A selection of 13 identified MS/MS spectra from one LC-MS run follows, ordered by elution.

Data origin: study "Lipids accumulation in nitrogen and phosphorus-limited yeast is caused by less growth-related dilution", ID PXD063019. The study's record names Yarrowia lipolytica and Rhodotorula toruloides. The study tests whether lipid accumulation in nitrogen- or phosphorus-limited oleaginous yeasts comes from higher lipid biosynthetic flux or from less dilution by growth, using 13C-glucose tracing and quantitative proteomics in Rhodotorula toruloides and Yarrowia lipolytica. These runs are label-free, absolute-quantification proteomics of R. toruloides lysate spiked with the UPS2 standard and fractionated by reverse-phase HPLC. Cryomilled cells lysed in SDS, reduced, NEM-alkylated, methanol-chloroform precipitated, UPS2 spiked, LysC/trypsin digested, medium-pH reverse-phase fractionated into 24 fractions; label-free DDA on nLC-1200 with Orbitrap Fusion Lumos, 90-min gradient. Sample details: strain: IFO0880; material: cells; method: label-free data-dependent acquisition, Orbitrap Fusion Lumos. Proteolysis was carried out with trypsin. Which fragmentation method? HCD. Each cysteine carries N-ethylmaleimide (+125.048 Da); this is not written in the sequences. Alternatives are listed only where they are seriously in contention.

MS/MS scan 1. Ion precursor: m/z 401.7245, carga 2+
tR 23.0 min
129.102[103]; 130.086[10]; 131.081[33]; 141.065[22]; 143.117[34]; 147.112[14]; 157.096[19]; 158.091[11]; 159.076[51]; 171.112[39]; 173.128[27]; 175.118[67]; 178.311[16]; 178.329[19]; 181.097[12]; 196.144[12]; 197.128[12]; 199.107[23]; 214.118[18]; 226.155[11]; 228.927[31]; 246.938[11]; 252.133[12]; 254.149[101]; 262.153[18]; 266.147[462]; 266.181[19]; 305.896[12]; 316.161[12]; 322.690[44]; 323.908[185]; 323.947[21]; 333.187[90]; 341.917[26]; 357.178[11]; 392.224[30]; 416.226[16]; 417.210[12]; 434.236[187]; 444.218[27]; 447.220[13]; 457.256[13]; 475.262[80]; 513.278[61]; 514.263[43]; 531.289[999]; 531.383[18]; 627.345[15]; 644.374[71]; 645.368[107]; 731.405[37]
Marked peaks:
131.081: a2+
141.065: b2-H2O+
158.091: y1-NH3+
159.076: b2+
171.112: int(PT-CO)
175.118: y1+
181.097: int(PT-H2O)
199.107: int(PT)
254.149: b3-H2O+
262.153: y2+
266.147: y5++
316.161: y3-NH3+
322.690: y6++
333.187: y3+
357.178: int(PTAS)
416.226: y4-H2O+
417.210: y4-NH3+
434.236: y4+
513.278: y5-H2O+
514.263: y5-NH3+
531.289: y5+
627.345: y6-NH3+
644.374: y6+
731.405: y7+
Rank 1: ASLPTASR, near certain

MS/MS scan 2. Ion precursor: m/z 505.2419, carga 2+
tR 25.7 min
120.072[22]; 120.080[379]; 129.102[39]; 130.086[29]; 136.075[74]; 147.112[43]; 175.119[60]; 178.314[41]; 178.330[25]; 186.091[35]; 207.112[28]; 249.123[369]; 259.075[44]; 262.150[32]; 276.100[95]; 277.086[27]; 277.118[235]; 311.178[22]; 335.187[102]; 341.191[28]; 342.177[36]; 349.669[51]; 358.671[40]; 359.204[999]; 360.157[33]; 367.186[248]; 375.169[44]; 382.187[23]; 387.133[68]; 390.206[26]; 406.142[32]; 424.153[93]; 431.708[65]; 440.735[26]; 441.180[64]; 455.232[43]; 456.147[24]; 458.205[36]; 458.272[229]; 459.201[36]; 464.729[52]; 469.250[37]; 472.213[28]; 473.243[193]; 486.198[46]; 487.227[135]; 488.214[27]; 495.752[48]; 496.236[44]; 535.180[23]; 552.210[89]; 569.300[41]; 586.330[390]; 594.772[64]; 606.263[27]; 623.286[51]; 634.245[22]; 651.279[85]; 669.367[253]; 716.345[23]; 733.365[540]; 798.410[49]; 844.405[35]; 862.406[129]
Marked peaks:
120.080: Imm-F
175.119: y1+
249.123: a2+
259.075: int(EM(ox)-H2O)
262.150: y2+
276.100: int(M(ox)Q)
277.086: int(EM(ox))
277.118: b2+
335.187: y6-CH4SO++
341.191: y3-H2O+
342.177: y3-NH3+
358.671: y6-NH3++
359.204: y3+
360.157: b3-CH4SO+
367.186: y6++
375.169: int(M(ox)QV)
406.142: b3-H2O+
424.153: b3+
431.708: y7++
458.272: y4+
473.243: precursor-CH4SO++
488.214: b4-CH4SO+
496.236: precursor-H2O++
535.180: b4-NH3+
552.210: b4+
569.300: y5-NH3+
586.330: y5+
623.286: a5+
651.279: b5+
669.367: y6-CH4SO+
716.345: y6-NH3+
733.365: y6+
798.410: y7-CH4SO+
844.405: y7-H2O+
862.406: y7+
Rank 1: FEM(ox)QVPSR, near certain

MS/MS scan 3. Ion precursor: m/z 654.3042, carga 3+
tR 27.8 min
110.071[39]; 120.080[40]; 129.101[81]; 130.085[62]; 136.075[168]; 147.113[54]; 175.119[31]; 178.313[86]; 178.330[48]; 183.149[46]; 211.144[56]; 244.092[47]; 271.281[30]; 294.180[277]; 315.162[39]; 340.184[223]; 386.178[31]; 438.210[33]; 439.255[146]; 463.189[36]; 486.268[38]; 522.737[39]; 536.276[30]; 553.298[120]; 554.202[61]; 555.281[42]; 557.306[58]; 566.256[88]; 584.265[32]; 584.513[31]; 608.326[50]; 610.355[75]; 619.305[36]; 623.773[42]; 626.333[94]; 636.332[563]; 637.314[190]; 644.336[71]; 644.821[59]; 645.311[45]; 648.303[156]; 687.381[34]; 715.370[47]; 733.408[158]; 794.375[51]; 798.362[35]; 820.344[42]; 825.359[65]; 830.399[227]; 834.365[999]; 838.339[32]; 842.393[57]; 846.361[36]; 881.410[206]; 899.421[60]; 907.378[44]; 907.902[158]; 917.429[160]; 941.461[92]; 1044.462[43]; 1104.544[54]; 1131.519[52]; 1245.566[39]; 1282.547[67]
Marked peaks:
120.080: Imm-F
129.101: y1-H2O+
130.085: y1-NH3+
136.075: Imm-Y
147.113: y1+
294.180: y2+
340.184: y5++
386.178: int(DNR)
486.268: b4+
522.737: y8++
557.306: b5+
566.256: y9++
584.265: b11++
623.773: y10++
626.333: b6-H2O+
644.336: b6+
648.303: precursor-H2O+++
687.381: a7+
715.370: b7+
794.375: y6+
825.359: b15-H2O++
830.399: b8+
834.365: b15++
846.361: y15++
881.410: y7+
899.421: b9-H2O+
907.902: b16++
917.429: b9+
1044.462: y8+
1131.519: y9+
1282.547: b12+
Rank 1: RLSEASADSYSDNRDFK, near certain

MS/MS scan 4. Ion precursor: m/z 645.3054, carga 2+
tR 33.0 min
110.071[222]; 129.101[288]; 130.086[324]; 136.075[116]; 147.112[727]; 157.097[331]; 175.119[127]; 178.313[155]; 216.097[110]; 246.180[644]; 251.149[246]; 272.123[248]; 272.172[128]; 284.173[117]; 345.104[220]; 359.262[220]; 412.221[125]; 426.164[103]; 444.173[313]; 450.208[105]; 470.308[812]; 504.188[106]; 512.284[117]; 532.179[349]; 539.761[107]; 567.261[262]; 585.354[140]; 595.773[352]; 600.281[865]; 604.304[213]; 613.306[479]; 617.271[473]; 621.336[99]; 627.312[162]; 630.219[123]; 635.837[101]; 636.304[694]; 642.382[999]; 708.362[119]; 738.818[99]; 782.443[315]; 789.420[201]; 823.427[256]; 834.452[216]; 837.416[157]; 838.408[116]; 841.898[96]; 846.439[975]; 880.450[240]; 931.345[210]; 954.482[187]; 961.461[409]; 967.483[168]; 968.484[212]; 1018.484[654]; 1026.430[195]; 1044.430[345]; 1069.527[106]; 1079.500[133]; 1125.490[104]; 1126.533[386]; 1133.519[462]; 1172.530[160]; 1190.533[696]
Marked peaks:
129.101: a2+
130.086: y1-NH3+
147.112: y1+
157.097: b2+
246.180: y2+
272.123: b3+
345.104: int(GDGD)
359.262: y3+
426.164: b5-H2O+
444.173: b5+
567.261: y11++
585.354: y5+
595.773: y12++
613.306: precursor-CH4SO++
630.219: b7-H2O+
636.304: precursor-H2O++
642.382: y6+
782.443: y8-CH4SO+
789.420: y7+
846.439: y8+
931.345: b10+
954.482: y10-CH4SO+
961.461: y9+
1018.484: y10+
1026.430: b11-H2O+
1044.430: b11+
1079.500: b12-CH4SO+
1125.490: b12-H2O+
1126.533: y12-CH4SO+
1133.519: y11+
1172.530: y12-H2O+
1190.533: y12+
Rank 1: VGDGDGM(ox)GPEIVK, near certain
Probably mixed in: IHLEQSEQSGPVDVEHK [z=3] - b2+ 251.149, y2+ 284.173, y4+ 512.284, b5+ 621.336, y5+ 627.312, b6+ 708.362, y7+ 823.427, y8+ 880.450, y9+ 967.483

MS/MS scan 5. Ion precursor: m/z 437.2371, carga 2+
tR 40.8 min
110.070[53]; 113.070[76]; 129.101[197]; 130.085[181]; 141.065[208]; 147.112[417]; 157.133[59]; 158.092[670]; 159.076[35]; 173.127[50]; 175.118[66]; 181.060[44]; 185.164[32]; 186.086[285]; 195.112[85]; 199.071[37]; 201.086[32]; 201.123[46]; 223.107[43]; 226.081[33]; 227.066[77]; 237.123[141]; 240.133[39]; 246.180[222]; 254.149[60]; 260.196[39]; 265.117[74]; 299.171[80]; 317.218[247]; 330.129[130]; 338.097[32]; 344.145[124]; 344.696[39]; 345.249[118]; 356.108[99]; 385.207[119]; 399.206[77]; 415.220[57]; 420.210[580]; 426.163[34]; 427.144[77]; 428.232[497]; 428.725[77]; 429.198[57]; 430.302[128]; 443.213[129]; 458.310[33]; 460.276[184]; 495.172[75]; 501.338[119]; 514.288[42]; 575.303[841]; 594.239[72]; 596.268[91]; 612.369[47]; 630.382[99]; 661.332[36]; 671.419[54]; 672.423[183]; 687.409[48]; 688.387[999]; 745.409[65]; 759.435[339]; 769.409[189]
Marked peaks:
129.101: y1-H2O+
130.085: y1-NH3+
147.112: y1+
158.092: a2+
186.086: b2+
246.180: y2+
299.171: b3+
330.129: int(DDV)
344.145: int(LDD)
344.696: y6++
345.249: y3+
428.232: precursor-H2O++
428.725: precursor-NH3++
429.198: int(DDVV)
443.213: int(LDDV)
460.276: y4+
575.303: y5+
688.387: y6+
Rank 1: NALDDVVK, near certain

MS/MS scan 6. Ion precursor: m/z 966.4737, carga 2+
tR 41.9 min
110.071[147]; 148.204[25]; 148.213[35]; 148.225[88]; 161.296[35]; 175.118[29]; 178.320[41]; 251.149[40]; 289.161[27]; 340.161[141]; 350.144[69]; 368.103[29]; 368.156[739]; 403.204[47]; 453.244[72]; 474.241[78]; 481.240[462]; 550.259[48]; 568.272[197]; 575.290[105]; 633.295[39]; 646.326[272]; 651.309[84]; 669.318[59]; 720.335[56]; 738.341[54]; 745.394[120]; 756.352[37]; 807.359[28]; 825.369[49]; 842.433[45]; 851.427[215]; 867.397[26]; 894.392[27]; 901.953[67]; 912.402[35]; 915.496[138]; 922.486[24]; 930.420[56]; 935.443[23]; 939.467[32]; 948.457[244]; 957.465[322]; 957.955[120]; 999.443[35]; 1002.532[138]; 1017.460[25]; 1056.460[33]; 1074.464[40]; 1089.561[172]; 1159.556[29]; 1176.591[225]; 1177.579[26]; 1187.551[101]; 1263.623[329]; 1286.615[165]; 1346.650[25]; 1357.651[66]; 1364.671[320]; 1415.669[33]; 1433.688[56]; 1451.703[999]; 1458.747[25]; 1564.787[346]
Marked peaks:
110.071: Imm-H
175.118: y1+
251.149: int(HL)
289.161: y2+
340.161: a3+
350.144: b3-H2O+
368.156: b3+
403.204: y3+
453.244: a4+
474.241: y4+
481.240: b4+
550.259: b5-H2O+
568.272: b5+
575.290: y5+
646.326: y6+
651.309: b6-H2O+
669.318: b6+
738.341: b7-H2O+
745.394: y7+
756.352: b7+
825.369: b8-H2O+
851.427: y17++
901.953: y18++
912.402: b9-H2O+
915.496: y9+
930.420: b9+
957.465: precursor-H2O++
957.955: precursor-NH3++
999.443: b10-H2O+
1002.532: y10+
1056.460: b11-H2O+
1074.464: b11+
1089.561: y11+
1159.556: y12-NH3+
1176.591: y12+
1187.551: b12+
1263.623: y13+
1286.615: b13+
1346.650: y14-H2O+
1357.651: b14+
1364.671: y14+
1433.688: y15-H2O+
1451.703: y15+
1564.787: y16+
Rank 1: (ac)-STHLSTSSSSGLVATANNR, near certain

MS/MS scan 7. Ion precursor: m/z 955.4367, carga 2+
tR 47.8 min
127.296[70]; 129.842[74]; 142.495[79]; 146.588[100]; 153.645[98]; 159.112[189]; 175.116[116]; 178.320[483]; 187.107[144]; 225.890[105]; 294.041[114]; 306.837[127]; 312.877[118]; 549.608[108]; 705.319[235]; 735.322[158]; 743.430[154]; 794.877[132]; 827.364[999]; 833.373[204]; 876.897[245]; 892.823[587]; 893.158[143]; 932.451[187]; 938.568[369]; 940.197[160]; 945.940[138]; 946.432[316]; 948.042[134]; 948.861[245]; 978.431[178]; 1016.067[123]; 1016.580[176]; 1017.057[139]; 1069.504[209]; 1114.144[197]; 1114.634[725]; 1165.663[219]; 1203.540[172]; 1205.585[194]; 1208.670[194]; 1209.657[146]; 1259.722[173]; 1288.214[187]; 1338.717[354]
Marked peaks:
175.116: y1+
705.319: y7+
794.877: y15++
833.373: y8+
932.451: y9+
946.432: precursor-H2O++
978.431: b9+
1069.504: y10+
Rank 1: SSFYGLDAHVQPDSGSSR, very likely

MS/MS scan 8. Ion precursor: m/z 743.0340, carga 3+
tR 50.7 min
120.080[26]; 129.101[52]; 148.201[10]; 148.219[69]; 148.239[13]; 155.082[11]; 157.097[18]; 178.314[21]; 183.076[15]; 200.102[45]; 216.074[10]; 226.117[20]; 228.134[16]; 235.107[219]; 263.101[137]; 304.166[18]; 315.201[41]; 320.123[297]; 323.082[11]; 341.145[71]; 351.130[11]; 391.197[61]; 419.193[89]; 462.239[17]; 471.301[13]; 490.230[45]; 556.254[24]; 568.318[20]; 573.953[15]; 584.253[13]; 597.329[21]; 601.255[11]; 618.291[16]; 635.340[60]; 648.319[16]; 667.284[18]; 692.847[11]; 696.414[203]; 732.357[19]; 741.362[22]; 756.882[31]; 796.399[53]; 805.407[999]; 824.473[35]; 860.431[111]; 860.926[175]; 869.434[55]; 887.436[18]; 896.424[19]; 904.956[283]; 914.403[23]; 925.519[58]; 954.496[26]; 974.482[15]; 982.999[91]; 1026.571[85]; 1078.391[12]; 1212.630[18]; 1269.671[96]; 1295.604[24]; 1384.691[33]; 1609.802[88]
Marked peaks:
120.080: Imm-F
129.101: y1-H2O+
155.082: int(PG)
157.097: int(GV)
200.102: int(AQ)
226.117: int(QP)
228.134: int(GVA)
235.107: a2+
263.101: b2+
304.166: int(FGV)
315.201: y3+
320.123: b3+
341.145: int(PGAD)
391.197: a4+
419.193: b4+
471.301: y4+
490.230: b5+
601.255: b6-NH3+
618.291: b6+
635.340: y11++
692.847: y12++
696.414: y6+
756.882: y14++
796.399: y15-H2O++
805.407: y15++
824.473: y7+
860.431: y16-H2O++
860.926: y16-NH3++
869.434: y16++
904.956: y17++
925.519: y8+
954.496: y18++
974.482: y19-NH3++
982.999: y19++
1026.571: y9+
1212.630: y10+
1269.671: y11+
1384.691: y12+
1609.802: y15+
Rank 1: DFGVAQPGADGWTTQPQRPAK, near certain

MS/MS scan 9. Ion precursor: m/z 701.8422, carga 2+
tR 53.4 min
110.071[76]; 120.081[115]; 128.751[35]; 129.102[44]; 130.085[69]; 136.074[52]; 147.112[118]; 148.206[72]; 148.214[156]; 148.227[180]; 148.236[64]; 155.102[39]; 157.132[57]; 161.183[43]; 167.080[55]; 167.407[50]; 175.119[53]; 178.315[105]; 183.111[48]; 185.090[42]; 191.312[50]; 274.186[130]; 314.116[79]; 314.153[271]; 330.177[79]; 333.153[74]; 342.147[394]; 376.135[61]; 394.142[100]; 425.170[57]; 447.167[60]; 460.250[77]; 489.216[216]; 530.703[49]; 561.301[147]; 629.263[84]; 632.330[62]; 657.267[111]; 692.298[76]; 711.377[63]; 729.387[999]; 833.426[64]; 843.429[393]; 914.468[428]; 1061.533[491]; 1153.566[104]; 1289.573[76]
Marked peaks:
120.081: Imm-F
129.102: y1-H2O+
130.085: y1-NH3+
147.112: y1+
314.153: a2+
333.153: int(FAN)
342.147: b2+
447.167: int(CFA)
460.250: y4+
489.216: b3+
561.301: y5+
632.330: y6+
657.267: b5-NH3+
711.377: y7-H2O+
729.387: y7+
843.429: y8+
914.468: y9+
1061.533: y10+
Rank 1: LCFANPATGQQK, near certain

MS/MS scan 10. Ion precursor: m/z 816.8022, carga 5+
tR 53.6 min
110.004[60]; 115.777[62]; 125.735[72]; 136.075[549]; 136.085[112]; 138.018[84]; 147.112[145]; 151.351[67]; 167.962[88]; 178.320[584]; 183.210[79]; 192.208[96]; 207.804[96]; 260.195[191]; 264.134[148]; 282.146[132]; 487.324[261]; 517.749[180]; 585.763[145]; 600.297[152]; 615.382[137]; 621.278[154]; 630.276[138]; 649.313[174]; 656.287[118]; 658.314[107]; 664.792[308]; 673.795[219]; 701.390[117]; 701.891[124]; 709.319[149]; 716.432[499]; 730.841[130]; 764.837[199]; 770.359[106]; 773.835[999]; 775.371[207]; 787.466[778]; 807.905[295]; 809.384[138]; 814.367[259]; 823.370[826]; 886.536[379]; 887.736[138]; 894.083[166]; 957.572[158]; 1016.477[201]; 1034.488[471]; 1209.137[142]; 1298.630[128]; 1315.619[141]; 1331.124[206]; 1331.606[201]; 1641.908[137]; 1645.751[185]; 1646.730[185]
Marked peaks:
136.075: Imm-Y
147.112: y1+
260.195: y2+
264.134: int(SPP-H2O)
282.146: int(SPP)
487.324: y5+
585.763: b10-H2O++
615.382: y6+
621.278: b11-H2O++
630.276: b11++
664.792: b12-H2O++
673.795: b12++
701.390: y14++
701.891: y14++ isotope
709.319: b13++
716.432: y7+
764.837: b14-H2O++
773.835: b14++
787.466: y8+
814.367: b15-H2O++
823.370: b15++
886.536: y9+
957.572: y10+
1209.137: y24-H2O++
1331.124: b25-H2O++
1331.606: b25-NH3++
1645.751: b15+
Rank 1: EHEHAHFAQTASAEVPPVQTTHDASPPSYAVATQAGVLK, very likely

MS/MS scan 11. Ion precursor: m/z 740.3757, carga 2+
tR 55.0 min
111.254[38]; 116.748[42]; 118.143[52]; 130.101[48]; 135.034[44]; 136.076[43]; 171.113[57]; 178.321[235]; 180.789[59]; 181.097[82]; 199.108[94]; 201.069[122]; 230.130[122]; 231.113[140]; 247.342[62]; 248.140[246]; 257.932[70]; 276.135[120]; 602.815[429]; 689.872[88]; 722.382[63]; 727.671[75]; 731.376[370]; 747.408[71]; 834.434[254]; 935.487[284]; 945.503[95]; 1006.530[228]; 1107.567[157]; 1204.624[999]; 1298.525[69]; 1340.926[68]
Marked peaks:
171.113: int(PT-CO)
181.097: int(PT-H2O)
199.108: int(PT)
248.140: a2+
276.135: b2+
602.815: y12++
731.376: precursor-H2O++
747.408: y7+
834.434: y8+
935.487: y9+
1006.530: y10+
1107.567: y11+
1204.624: y12+
Rank 1: QFPTATSGDLSSLR, very likely

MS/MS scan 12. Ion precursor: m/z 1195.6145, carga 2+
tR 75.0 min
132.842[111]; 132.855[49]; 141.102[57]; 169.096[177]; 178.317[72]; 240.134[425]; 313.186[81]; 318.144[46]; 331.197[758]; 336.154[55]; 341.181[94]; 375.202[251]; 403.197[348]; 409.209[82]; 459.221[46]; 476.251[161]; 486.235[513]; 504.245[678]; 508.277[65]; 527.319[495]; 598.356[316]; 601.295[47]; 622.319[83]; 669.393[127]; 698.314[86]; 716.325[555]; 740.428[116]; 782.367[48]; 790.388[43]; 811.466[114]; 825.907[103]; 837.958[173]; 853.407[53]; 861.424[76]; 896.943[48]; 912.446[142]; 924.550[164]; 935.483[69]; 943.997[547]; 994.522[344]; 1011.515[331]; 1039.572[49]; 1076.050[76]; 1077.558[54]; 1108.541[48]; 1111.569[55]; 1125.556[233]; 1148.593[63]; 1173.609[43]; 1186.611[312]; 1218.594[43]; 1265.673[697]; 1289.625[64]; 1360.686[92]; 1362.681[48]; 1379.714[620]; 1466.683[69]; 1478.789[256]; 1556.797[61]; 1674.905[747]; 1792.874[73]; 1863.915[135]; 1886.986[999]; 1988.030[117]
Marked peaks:
141.102: a2+
169.096: b2+
240.134: b3+
313.186: y3-H2O+
318.144: int(AYT-H2O)
331.197: y3+
336.154: int(AYT)
375.202: a4+
403.197: b4+
409.209: int(PDPV)
476.251: a5+
486.235: b5-H2O+
504.245: b5+
508.277: int(PDPVV)
527.319: y5+
598.356: y6+
601.295: b6+
622.319: int(PDPVVN)
669.393: y7+
698.314: b7-H2O+
716.325: b7+
740.428: y8+
811.466: y9+
837.958: y17++
912.446: b9+
924.550: y10+
935.483: y19-NH3++
943.997: y19++
994.522: y20++
1011.515: b10+
1039.572: y11+
1076.050: y21++
1111.569: y22++
1125.556: b11+
1186.611: precursor-H2O++
1265.673: y13+
1362.681: y14-NH3+
1379.714: y14+
1466.683: b14+
1478.789: y15+
1674.905: y17+
1792.874: b18+
1863.915: b19+
1886.986: y19+
1988.030: y20+
Rank 1: PAAYTPDPVVNPEDLAAAAPVPSK, near certain

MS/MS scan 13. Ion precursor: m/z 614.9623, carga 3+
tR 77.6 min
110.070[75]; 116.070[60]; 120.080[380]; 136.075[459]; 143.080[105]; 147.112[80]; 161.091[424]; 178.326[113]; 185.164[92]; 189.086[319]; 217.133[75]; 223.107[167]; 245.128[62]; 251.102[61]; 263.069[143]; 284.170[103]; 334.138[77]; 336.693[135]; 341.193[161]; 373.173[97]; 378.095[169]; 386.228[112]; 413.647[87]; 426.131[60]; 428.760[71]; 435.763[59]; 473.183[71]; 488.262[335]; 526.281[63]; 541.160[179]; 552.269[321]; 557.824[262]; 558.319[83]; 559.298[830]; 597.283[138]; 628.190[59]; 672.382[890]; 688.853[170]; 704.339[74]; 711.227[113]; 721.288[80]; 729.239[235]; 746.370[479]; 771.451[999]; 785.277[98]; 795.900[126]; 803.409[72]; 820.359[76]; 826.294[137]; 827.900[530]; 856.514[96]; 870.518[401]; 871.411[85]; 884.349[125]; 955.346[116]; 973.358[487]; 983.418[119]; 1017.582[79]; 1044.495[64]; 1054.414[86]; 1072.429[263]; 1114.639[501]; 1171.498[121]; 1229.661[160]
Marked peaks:
110.070: Imm-H
120.080: Imm-F
136.075: Imm-Y
147.112: y1+
161.091: a2+
189.086: b2+
217.133: int(PF-CO)
223.107: int(SY-CO)
245.128: int(PF)
251.102: int(SY)
263.069: int(DM(ox))
284.170: y2+
334.138: b3-H2O+
336.693: y6++
341.193: y3+
378.095: int(DM(ox)D)
386.228: y7++
426.131: int(YDM(ox))
435.763: y8++
488.262: y4+
541.160: int(YDM(ox)D)
552.269: y14+++
557.824: y10++
559.298: y5+
672.382: y6+
688.853: y12++
711.227: b6-H2O+
729.239: b6+
746.370: y13++
771.451: y7+
795.900: y14-CH4SO++
826.294: b7+
827.900: y14++
870.518: y8+
871.411: y15++
955.346: b8-H2O+
973.358: b8+
1017.582: y9+
1054.414: b9-H2O+
1072.429: b9+
1114.639: y10+
1171.498: b10+
1229.661: y11+
Rank 1: TSYDM(ox)DPFVVIAFGHK, near certain